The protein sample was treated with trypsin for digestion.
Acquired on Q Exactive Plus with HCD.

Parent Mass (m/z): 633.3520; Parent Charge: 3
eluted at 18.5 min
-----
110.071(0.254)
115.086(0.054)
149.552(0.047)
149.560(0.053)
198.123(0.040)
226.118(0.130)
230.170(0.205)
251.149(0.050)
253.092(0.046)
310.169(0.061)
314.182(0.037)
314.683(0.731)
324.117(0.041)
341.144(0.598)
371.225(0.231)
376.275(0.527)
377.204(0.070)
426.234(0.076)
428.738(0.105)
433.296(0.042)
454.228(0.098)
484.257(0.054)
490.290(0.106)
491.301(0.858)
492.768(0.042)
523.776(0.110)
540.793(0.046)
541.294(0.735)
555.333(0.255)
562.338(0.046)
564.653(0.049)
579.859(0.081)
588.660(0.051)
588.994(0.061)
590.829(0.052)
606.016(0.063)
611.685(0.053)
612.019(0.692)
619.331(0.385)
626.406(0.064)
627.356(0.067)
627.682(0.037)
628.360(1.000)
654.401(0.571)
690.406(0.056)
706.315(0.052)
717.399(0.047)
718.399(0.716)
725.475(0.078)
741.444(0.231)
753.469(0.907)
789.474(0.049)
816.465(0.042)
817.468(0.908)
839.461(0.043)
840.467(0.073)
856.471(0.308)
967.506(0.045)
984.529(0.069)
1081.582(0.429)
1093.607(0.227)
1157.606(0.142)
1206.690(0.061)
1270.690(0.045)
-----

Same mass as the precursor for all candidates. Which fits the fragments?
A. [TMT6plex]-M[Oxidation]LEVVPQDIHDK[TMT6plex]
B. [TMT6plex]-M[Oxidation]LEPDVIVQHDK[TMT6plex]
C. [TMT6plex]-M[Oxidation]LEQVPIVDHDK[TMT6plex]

Choice A, [TMT6plex]-M[Oxidation]LEVVPQDIHDK[TMT6plex]. For the b and y ions, the match counts are 20 for A, 8 for B and 8 for C.

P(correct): 0.99
Ion assignments: 376.275 y1, 491.301 y2, 628.360 y3, 314.683 y3 2+, 741.444 y4, 371.225 y4 2+, 856.471 y5, 428.738 y5 2+, 984.529 y6, 492.768 y6 2+, 1081.582 y7, 541.294 y7 2+, 590.829 y8 2+, 377.204 b1, 490.290 b2, 619.331 b3, 718.399 b4, 817.468 b5, 1157.606 b8, 1270.690 b9, 967.506 y6-NH3, 484.257 y6-NH3 2+, 555.333 b3-CH4SO, 654.401 b4-CH4SO, 753.469 b5-CH4SO, 1093.607 b8-CH4SO, 1206.690 b9-CH4SO, 690.406 a4, 789.474 a5, 612.019 precursor-CH4SO 3+, 627.682 precursor-NH3 3+, 198.123 internal PQ-CO, 226.118 internal PQ, 251.149 internal IH, 253.092 internal HD, 341.144 internal PQD, 454.228 internal PQDI, 706.315 internal PQDIHD, 110.071 imm. H, 230.170 cleaved tag